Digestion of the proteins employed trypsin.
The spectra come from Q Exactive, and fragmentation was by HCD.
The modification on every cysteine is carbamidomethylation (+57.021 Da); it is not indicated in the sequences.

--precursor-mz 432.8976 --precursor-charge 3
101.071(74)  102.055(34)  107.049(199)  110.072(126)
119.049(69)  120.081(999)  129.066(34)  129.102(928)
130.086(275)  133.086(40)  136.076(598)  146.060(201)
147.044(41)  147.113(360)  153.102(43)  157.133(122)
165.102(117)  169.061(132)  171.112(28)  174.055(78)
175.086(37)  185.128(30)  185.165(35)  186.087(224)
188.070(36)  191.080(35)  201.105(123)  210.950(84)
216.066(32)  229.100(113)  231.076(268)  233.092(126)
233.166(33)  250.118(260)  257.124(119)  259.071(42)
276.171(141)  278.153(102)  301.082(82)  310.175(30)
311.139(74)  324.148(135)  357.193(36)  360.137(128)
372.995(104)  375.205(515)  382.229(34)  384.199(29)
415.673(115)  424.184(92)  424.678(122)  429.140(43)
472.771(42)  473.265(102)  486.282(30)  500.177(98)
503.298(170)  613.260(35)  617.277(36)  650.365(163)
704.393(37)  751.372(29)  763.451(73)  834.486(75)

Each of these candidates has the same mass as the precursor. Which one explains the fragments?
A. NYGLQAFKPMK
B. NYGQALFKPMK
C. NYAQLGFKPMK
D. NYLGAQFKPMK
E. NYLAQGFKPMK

B: NYGQALFKPMK. Match counts for b and y ions: 5 for A, 8 for B, 5 for C, 5 for D and 5 for E.

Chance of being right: 99%
Matched peaks: 101.071 is immonium Q, 120.081 is immonium F, 129.102 is y_1-H2O, 130.086 is y_1-NH3, 136.076 is immonium Y, 147.113 is y_1, 157.133 is internal AL-CO, 185.128 is internal AL, 186.087 is internal GQ, 201.105 is internal PM-CO, 229.100 is internal PM, 250.118 is a_2, 257.124 is internal GQA, 276.171 is internal FK, 278.153 is y_2, 357.193 is y_3-H2O, 375.205 is y_3, 382.229 is y_6^2+, 473.265 is y_8-NH3^2+, 503.298 is y_4, 650.365 is y_5, 763.451 is y_6, 834.486 is y_7